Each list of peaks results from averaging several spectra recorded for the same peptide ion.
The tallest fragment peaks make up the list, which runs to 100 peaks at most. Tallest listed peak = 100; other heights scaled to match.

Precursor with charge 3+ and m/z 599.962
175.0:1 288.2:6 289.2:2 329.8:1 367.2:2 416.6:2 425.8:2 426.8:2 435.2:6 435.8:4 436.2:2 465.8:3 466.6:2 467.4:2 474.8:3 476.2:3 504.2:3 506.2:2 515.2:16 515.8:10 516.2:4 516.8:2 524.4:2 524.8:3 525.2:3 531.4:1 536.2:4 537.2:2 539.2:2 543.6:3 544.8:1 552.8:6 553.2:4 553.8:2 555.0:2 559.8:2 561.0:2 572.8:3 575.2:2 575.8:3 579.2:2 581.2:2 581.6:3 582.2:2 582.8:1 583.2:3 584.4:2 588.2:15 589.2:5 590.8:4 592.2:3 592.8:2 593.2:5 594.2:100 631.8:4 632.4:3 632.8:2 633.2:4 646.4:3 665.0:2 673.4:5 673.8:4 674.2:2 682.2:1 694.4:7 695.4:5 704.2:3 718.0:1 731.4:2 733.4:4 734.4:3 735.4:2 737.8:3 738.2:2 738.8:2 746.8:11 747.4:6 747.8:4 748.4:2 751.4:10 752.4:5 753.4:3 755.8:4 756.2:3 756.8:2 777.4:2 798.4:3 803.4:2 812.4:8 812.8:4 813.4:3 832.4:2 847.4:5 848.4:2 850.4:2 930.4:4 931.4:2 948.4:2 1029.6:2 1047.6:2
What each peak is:
ion	m/z
y2	288.2
y8++	425.8
y3	435.2
b5	504.2
b10-H2O++	515.2
y4	536.2
precursor-H2O+++	594.2
b6	633.2
y6	694.4
y7-H2O	733.4
b15-H2O++	746.8
y7	751.4
y7 isotope	752.4
b8	847.4
b8 isotope	848.4
y8	850.4
b9	948.4
Ranking:
  AGEM(ox)VETLTVGGTTM(ox)IR - almost certain
Formula: C73H128N20O28S2 | Calculated mass: 1796.8648 Da | Explained intensity: 43% | From protein: Fatty acid-binding protein 10-A, liver basic (fabp10a, Q9I8L5) | Protein positions: 105-121 | Species: Danio rerio | Stretches of unproven order: A1-V5, T7-L8, G12-T13, I16-R17

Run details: The sample originates from Danio rerio. Fragmentation technique: CID. Fragment tolerance: 0.5 m/z.